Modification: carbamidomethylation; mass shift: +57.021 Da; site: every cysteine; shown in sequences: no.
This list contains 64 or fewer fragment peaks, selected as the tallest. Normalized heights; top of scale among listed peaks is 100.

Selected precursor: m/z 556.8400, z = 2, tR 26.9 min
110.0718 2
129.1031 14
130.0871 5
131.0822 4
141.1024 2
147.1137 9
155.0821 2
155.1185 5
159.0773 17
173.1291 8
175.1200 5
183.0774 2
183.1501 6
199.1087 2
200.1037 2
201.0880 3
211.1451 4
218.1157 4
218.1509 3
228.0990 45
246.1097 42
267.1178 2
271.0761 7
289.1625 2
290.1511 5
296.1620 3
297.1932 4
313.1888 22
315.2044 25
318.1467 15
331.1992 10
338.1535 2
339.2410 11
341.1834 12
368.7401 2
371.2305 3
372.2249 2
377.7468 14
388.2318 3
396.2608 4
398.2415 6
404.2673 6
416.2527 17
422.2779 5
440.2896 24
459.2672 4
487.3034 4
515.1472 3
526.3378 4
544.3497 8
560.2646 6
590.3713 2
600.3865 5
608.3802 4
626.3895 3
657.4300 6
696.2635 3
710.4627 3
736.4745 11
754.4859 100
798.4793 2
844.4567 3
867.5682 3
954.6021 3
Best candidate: TGSIPLKTPAK (almost certain)
Modifications: none; Chemical formula: C50H89N13O15; Calculated monoisotopic mass: 1111.6601 Da; Backbone bonds with an ion: 9 of 10; Species: Homo sapiens; Residues whose order the peaks leave open: T1-G2
Fragment annotation:
147.11	y(1) +K
218.15	y(2) +A
315.20	y(3) +P
416.25	y(4) +T
544.35	y(5) +K
657.43	y(6) +L
754.49	y(7) +P
377.75	y(7)^2+
867.57	y(8) +I
954.60	y(9) +S
159.08	b(2) +TG
246.11	b(3) +S
798.48	b(8)
129.10	y(1)-H2O
130.09	y(1)-NH3
297.19	y(3)-H2O
398.24	y(4)-H2O
526.34	y(5)-H2O
736.47	y(7)-H2O
368.74	y(7)-H2O^2+
228.10	b(3)-H2O
341.18	b(4)-H2O
131.08	a(2)
218.12	a(3)
183.15	internal-IP-CO
199.11	internal-TP
211.15	internal-IP
339.24	internal-PLK
440.29	internal-PLKT
608.38	internal-PLKTPA

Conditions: The sample is from Homo sapiens. For digestion, trypsin was used. Precursors were fragmented using HCD.